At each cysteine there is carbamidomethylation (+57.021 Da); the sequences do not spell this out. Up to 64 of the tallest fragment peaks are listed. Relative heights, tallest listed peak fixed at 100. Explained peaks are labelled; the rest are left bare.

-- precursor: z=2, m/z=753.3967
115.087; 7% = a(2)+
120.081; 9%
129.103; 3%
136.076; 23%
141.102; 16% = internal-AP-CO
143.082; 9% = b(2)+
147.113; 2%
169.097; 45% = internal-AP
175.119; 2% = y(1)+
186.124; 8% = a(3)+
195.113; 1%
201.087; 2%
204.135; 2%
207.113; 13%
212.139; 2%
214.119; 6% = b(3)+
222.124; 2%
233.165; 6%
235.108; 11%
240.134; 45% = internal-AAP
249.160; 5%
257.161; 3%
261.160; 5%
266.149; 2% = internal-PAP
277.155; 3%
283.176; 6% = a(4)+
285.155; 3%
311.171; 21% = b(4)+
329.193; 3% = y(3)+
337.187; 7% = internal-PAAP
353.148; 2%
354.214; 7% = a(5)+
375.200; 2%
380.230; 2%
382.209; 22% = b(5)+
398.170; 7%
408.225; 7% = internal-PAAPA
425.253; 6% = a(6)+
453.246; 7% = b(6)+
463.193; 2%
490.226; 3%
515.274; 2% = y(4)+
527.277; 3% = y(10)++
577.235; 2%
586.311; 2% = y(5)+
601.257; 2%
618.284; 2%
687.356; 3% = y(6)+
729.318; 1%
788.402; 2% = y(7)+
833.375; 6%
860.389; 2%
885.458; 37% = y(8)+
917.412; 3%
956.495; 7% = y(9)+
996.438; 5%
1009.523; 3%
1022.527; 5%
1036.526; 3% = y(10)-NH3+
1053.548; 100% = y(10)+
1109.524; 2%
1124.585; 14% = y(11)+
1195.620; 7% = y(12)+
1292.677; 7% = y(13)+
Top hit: AAAPAAPAPTTAWGPR
Confidence: 99%
Modifications: none; Backbone bonds with an ion: 13 of 15; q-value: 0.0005; Neutral mass: 1504.779 Da; Stretches of unproven order: G14-P15

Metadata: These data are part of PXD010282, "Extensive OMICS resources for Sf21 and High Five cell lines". Species in the dataset: Spodoptera frugiperda and Trichoplusia ni. Sample conditions: strain: Sf21; material: cells; extract: tryptic peptides, high pH reversed-phase prefractionated; method: MaxQuant Andromeda peak list, HCD FTMS. Digest: trypsin. These are deconvoluted peaks, so an ion of higher charge, the precursor included, can appear at its 1+ m/z.